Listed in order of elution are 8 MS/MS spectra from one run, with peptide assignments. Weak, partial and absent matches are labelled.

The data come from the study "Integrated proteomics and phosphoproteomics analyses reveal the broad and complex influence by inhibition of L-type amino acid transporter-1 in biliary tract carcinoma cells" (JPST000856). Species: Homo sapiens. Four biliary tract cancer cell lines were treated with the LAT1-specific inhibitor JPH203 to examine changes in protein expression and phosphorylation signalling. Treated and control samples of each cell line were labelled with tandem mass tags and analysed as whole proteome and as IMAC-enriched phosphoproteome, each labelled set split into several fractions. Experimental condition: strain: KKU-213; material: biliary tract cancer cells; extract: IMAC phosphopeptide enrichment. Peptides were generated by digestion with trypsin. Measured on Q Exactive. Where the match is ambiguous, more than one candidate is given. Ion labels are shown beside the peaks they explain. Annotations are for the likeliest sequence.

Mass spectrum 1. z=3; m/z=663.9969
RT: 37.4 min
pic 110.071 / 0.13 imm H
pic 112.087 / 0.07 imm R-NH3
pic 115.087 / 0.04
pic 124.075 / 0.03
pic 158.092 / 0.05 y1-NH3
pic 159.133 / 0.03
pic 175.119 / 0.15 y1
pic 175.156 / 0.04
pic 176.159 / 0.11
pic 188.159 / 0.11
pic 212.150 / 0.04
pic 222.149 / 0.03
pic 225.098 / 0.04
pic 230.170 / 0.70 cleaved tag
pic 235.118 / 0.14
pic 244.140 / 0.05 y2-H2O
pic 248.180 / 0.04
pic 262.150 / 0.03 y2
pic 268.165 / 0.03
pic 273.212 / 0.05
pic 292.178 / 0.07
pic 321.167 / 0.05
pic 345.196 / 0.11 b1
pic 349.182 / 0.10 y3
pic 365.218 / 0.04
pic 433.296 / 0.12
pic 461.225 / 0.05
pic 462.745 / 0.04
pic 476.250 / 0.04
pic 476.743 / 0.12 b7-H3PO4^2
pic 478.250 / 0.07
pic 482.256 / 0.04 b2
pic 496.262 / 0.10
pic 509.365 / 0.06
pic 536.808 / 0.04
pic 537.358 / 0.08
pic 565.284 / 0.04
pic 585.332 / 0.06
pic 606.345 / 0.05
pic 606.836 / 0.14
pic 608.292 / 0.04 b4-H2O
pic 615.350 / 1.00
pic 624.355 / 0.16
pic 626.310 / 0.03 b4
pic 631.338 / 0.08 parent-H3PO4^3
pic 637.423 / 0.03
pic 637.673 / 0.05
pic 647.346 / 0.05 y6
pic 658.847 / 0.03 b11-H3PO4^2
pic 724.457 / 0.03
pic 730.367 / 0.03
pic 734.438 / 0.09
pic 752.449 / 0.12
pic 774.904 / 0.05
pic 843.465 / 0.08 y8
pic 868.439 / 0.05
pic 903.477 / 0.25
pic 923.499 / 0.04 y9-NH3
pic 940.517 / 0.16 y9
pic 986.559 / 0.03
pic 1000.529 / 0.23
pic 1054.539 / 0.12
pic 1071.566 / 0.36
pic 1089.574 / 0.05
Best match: [TMT6plex]-N[Deamidated]HSGS[Phospho]RTPPVALNSSR (85%); alternatively something else (15%)
Protein: Serine/arginine repetitive matrix protein 2 (SRRM2, Q9UQ35)
Observed mass: 1988.969 Da

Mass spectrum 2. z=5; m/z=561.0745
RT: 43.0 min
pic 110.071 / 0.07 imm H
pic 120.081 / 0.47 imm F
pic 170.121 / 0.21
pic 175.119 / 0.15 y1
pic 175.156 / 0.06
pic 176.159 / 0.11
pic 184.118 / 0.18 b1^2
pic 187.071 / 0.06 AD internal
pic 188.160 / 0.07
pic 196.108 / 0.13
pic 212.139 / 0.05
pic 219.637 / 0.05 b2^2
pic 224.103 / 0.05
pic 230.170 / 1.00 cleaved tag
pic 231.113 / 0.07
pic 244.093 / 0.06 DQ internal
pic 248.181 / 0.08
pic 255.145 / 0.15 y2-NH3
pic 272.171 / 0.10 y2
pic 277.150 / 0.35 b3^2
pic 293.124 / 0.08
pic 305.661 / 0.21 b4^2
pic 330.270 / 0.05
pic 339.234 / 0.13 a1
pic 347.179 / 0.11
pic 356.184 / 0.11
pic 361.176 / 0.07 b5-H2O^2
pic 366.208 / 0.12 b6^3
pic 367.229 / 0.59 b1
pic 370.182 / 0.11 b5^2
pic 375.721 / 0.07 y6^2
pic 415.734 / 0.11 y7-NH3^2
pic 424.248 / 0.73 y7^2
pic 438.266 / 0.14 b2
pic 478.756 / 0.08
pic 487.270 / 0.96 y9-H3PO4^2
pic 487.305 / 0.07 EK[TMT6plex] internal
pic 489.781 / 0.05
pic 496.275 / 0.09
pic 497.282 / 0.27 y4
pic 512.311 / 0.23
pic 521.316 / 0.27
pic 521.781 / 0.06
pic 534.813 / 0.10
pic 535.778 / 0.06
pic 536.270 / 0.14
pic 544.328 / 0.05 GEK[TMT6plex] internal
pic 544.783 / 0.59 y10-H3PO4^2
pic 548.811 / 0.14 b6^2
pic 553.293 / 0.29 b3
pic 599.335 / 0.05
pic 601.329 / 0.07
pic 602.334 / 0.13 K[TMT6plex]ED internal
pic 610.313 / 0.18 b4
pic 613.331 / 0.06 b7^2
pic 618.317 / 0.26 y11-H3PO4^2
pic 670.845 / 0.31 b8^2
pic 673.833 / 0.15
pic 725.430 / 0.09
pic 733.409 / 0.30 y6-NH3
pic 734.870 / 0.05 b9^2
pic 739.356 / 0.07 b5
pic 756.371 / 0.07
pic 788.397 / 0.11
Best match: [TMT6plex]-HADGEK[TMT6plex]EDQFN[Deamidated]GS[Phospho]PPRPQPR (90%)
Protein: Protein virilizer homolog (VIRMA, Q69YN4)
Observed mass: 2800.336 Da

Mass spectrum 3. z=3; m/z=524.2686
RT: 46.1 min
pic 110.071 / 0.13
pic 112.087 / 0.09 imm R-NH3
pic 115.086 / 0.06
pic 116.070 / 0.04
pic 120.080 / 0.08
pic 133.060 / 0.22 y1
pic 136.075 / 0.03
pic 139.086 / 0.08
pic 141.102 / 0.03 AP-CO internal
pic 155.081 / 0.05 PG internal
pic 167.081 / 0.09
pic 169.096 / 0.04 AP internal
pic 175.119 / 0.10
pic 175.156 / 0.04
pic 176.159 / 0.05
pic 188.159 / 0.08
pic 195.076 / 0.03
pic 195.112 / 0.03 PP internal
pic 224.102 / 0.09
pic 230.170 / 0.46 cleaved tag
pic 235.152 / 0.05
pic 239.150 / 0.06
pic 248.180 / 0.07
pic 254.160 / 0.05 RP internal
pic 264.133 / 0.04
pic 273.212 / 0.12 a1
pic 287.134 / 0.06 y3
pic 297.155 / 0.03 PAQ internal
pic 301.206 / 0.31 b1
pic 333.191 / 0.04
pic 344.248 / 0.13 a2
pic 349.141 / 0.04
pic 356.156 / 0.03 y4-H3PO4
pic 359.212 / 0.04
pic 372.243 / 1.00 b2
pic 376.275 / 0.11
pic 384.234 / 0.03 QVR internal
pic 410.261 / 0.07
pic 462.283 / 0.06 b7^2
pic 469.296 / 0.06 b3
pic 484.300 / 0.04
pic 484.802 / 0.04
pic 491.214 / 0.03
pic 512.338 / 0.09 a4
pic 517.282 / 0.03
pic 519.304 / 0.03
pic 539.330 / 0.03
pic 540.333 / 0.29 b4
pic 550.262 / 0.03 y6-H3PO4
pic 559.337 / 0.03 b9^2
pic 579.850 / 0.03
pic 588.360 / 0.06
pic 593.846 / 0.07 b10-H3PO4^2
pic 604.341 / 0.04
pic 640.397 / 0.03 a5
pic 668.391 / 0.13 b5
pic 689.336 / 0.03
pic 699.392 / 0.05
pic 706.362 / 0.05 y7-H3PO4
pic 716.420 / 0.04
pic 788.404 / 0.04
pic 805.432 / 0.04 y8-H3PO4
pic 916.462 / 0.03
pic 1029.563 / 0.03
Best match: [TMT6plex]-AAPAQVRPPS[Phospho]PGN (99%)
Protein: Ensconsin (MAP7, Q14244)
Observed mass: 1569.784 Da

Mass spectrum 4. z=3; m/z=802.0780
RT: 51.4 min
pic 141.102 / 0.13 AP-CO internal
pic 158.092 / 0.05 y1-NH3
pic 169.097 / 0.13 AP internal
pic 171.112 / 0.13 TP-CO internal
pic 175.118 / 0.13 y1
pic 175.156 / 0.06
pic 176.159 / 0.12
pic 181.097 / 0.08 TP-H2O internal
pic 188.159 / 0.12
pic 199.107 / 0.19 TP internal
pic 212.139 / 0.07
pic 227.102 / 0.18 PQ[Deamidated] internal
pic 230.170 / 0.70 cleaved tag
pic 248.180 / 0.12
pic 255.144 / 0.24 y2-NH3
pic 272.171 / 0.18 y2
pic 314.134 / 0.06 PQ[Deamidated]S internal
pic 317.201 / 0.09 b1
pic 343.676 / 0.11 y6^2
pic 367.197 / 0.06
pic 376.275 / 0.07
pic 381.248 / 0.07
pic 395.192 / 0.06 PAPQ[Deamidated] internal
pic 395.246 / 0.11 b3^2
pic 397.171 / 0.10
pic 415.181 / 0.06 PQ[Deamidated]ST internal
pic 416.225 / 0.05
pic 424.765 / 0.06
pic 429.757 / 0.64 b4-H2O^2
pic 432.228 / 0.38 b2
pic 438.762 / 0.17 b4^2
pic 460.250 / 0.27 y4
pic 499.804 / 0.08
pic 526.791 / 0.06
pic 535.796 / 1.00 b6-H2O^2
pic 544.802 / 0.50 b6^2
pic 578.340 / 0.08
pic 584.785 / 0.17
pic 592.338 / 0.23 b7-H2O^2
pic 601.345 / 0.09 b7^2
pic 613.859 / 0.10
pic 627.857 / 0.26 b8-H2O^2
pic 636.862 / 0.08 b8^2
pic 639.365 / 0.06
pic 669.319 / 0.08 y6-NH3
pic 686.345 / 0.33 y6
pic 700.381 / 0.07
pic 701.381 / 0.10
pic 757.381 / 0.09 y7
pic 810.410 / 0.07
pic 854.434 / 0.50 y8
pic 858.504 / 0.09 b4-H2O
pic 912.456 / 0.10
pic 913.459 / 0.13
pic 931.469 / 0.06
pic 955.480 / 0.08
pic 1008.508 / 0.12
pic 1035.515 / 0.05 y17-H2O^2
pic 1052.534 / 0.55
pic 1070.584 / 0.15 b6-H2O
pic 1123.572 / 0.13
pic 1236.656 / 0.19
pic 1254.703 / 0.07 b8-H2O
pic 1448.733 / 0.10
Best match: [TMT6plex]-SDK[TMT6plex]SPDLAPT[Phospho]PAPQ[Deamidated]STPR (90%)
Protein: Eukaryotic translation initiation factor 2A (EIF2A, Q9BY44)
Observed mass: 2403.212 Da

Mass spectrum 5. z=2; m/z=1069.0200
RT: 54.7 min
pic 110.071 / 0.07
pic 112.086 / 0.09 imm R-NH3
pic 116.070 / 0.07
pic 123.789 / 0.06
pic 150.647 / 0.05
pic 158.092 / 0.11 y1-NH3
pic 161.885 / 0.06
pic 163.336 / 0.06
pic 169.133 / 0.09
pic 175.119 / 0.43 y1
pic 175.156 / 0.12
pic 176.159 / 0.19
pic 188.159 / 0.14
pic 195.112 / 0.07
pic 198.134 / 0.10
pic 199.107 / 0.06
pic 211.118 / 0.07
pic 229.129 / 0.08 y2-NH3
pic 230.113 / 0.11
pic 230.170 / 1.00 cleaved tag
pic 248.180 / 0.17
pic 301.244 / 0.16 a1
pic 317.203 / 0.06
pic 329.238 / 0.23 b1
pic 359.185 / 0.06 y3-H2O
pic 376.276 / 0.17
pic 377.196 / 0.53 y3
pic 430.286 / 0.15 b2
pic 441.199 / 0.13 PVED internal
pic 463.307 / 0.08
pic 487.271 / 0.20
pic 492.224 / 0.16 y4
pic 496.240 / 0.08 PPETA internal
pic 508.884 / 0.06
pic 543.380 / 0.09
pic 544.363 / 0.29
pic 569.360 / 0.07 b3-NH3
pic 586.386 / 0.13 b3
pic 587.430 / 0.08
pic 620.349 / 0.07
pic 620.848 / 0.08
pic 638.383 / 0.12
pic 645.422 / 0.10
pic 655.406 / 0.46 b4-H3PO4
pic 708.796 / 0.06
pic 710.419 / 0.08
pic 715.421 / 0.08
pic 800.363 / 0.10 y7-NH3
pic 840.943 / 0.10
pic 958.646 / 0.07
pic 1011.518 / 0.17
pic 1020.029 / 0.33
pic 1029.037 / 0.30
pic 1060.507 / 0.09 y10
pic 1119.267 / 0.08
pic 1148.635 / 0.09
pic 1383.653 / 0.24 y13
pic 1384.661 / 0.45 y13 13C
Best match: [TMT6plex]-VTRS[Phospho]PPETAAPVEDMAR via the M+1 peak (99%)
Observed mass: 2136.025 Da (M+1 peak)

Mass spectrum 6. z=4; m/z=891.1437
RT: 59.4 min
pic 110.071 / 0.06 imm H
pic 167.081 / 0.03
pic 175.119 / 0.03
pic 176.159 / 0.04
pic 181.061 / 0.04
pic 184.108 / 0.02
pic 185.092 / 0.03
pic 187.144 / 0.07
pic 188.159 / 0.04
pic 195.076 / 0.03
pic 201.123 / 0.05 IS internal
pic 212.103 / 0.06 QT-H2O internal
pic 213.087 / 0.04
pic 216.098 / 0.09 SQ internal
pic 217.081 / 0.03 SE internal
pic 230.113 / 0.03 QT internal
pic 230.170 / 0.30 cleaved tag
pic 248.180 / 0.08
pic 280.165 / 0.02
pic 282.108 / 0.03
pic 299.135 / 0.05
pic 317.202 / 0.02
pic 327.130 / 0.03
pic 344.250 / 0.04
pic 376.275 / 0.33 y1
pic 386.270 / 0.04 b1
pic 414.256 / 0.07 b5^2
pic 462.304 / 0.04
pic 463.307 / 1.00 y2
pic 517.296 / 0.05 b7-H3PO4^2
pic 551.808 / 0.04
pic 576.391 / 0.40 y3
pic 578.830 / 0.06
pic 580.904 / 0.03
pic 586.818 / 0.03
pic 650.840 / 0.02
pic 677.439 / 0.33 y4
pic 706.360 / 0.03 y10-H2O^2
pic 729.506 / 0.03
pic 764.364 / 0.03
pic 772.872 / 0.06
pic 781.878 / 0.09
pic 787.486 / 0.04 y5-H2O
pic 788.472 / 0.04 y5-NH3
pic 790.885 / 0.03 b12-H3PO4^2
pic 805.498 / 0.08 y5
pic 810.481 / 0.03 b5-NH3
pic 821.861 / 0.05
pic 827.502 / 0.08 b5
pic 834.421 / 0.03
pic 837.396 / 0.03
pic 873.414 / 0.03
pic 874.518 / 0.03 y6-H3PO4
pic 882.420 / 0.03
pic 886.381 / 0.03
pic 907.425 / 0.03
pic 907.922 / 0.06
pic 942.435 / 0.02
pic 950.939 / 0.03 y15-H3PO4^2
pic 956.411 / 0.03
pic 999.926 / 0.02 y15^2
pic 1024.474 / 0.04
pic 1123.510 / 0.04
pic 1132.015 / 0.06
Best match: [TMT6plex]-RGLRDS[Phospho]HSSEEDEAS[Phospho]SQTDLS[Phospho]QTISK[TMT6plex] (20%); alternatively [TMT6plex]-RGLRDS[Phospho]HSSEEDEASS[Phospho]QTDLS[Phospho]QTISK[TMT6plex] (20%); alternatively [TMT6plex]-RGLRDS[Phospho]HSSEEDEASSQT[Phospho]DLS[Phospho]QTISK[TMT6plex] (15%); alternatively [TMT6plex]-RGLRDS[Phospho]HSSEEDEAS[Phospho]S[Phospho]QTDLSQTISK[TMT6plex] (5%); alternatively something else (40%)
Observed mass: 3560.546 Da

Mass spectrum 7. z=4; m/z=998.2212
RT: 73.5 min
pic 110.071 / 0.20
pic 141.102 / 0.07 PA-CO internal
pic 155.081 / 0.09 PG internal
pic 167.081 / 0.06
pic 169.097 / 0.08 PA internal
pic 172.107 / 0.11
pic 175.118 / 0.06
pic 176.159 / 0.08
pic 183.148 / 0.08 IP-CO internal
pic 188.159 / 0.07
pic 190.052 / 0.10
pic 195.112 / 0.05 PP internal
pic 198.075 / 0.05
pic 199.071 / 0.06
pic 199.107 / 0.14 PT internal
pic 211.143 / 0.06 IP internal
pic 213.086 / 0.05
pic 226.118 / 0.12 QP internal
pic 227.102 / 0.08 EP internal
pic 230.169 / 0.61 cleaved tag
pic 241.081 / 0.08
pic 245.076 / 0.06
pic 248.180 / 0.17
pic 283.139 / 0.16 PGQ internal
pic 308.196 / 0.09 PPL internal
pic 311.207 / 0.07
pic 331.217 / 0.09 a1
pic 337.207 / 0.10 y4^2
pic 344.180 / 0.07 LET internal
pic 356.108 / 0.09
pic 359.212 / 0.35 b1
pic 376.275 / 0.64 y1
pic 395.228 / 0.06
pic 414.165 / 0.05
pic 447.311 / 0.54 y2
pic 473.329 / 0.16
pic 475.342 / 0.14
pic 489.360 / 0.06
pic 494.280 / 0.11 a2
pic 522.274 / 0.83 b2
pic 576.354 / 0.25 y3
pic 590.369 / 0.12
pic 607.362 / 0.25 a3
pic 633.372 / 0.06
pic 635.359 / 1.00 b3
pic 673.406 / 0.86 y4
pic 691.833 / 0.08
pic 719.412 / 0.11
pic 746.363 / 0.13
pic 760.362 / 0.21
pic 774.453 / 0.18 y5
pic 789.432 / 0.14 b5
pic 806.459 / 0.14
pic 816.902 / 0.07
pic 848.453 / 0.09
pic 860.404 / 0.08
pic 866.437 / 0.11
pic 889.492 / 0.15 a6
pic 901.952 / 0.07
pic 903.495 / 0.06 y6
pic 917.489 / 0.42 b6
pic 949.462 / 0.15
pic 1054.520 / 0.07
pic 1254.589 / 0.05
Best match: [TMT6plex]-EYIPGQPPLS[Phospho]QSSDSS[Phospho]PTRNSEPAGLETPEAK[TMT6plex] via the M+2 peak (15%); alternatively [TMT6plex]-EYIPGQPPLSQSSDS[Phospho]S[Phospho]PTRNSEPAGLETPEAK[TMT6plex] via the M+2 peak (10%); alternatively [TMT6plex]-EYIPGQPPLSQSS[Phospho]DSS[Phospho]PTRNSEPAGLETPEAK[TMT6plex] via the M+2 peak (10%); alternatively [TMT6plex]-EYIPGQPPLSQSSDSS[Phospho]PTRNS[Phospho]EPAGLETPEAK[TMT6plex] via the M+2 peak (10%); alternatively something else (55%)
Observed mass: 3988.856 Da (M+2 peak)

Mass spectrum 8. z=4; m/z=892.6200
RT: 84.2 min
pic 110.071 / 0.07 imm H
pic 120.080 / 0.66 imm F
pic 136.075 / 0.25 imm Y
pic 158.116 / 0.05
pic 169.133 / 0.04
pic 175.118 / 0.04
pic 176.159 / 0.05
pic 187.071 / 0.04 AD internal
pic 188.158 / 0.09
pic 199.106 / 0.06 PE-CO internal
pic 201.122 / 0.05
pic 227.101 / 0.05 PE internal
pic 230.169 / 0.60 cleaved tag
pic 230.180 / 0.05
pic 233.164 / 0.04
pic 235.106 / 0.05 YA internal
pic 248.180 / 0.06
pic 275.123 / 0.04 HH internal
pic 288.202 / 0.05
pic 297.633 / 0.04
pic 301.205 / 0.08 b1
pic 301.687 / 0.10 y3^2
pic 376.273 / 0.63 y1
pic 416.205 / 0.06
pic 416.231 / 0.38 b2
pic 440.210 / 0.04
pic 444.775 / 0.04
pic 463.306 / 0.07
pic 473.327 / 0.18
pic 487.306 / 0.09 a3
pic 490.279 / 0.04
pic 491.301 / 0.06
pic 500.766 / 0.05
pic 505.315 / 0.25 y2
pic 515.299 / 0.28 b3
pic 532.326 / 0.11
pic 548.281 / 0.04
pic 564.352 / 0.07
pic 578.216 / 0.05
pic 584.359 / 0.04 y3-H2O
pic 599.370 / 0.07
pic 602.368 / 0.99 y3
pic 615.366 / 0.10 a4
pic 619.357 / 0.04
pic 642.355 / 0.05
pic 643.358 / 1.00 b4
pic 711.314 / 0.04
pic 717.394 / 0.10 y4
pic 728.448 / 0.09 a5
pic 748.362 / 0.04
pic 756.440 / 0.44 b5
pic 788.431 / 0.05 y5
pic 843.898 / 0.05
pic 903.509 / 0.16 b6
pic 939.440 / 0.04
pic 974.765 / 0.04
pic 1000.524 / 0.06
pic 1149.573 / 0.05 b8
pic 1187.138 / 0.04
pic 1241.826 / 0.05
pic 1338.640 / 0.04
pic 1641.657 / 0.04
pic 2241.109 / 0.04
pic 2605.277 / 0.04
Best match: [TMT6plex]-ADVQLFMDDDS[Phospho]YS[Phospho]HHS[Phospho]GLEYADPEK[TMT6plex] (15%); alternatively [TMT6plex]-ADVQLFMDDDS[Phospho]YSHHS[Phospho]GLEY[Phospho]ADPEK[TMT6plex] (15%); alternatively [TMT6plex]-ADVQLFMDDDSYS[Phospho]HHS[Phospho]GLEY[Phospho]ADPEK[TMT6plex] (15%); alternatively [TMT6plex]-ADVQLFMDDDS[Phospho]YS[Phospho]HHSGLEY[Phospho]ADPEK[TMT6plex] (10%); alternatively something else (45%)
Observed mass: 3566.451 Da